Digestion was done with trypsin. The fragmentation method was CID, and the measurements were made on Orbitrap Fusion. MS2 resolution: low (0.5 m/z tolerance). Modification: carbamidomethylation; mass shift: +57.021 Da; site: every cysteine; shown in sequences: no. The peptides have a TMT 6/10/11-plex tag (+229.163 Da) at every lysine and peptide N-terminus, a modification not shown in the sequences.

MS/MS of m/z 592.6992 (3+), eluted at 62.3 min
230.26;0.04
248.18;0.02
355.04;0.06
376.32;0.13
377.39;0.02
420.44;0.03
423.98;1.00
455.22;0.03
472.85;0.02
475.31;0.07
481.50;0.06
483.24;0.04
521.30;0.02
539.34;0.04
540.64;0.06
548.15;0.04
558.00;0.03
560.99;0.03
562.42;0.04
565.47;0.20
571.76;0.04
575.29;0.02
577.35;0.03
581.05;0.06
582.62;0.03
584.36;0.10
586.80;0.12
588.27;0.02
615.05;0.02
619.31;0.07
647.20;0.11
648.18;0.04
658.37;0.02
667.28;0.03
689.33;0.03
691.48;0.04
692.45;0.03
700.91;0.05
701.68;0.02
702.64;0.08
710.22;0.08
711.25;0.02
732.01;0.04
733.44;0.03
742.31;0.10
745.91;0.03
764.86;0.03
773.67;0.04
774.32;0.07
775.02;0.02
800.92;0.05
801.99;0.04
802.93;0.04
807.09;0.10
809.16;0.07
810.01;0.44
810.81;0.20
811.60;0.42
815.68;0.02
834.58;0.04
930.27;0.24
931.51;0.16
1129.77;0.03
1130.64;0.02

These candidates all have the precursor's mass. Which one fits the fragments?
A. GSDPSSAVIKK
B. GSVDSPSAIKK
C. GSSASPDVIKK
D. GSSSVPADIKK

D.

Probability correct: 0.99
Interpreted peaks:
423.98 → y3++
930.27 → b8
565.47 → y6++
376.32 → y1
586.80 → parent-H2O+++
647.20 → b5
700.91 → b10++
648.18 → b5 isotope
548.15 → b4
733.44 → y2
1129.77 → y6
1130.64 → y6 isotope
658.37 → y8++
377.39 → y1 isotope